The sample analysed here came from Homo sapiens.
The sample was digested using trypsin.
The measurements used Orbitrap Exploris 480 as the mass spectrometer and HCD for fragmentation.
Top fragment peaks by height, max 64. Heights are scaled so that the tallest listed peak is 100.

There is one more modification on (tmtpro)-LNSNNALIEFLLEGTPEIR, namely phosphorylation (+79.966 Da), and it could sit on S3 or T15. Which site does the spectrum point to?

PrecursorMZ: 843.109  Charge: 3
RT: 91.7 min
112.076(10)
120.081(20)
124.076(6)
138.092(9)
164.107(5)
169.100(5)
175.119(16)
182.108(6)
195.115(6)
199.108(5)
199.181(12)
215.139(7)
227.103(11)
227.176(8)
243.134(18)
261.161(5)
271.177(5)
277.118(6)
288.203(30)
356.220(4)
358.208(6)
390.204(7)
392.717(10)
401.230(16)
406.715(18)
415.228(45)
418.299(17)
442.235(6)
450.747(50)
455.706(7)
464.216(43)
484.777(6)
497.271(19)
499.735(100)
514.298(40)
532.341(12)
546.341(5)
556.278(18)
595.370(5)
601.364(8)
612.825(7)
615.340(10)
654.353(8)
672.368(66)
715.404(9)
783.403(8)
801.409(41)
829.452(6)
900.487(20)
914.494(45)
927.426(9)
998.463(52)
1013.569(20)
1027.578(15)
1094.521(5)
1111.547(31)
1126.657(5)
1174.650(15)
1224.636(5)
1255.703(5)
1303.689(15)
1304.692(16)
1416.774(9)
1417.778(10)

Take y6 at 672.368, y8 at 914.494 and b6 at 998.463: this evidence fits S3 and not T15. (tmtpro)-LNS(ph)NNALIEFLLEGTPEIR, with S3 as the site.

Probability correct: 0.99
Fragment annotation: 120.081 F immonium | 175.119 y1 | 199.108 int(TP) | 199.181 int(LI-CO) | 215.139 int(IE-CO) | 227.103 int(PE) | 227.176 int(LI) | 243.134 int(IE) | 261.161 int(FL) | 271.177 y2-NH3 | 277.118 int(EF) | 288.203 y2 | 356.220 int(LIE) | 390.204 int(IEF) | 418.299 b1 | 497.271 y4-NH3 | 514.298 y4 | 532.341 b2 | 601.364 b3-H3PO4 | 654.353 y6-H2O | 672.368 y6 | 715.404 b4-H3PO4 | 783.403 y7-H2O | 801.409 y7 | 829.452 b5-H3PO4 | 900.487 b6-H3PO4 | 914.494 y8 | 927.426 b5 | 998.463 b6 | 1013.569 b7-H3PO4 | 1027.578 y9 | 1094.521 b7-NH3 | 1111.547 b7 | 1126.657 b8-H3PO4 | 1174.650 y10 | 1224.636 b8 | 1255.703 b9-H3PO4 | 1303.689 y11 | 1304.692 y11 iso1 | 1416.774 y12 | 1417.778 y12 iso1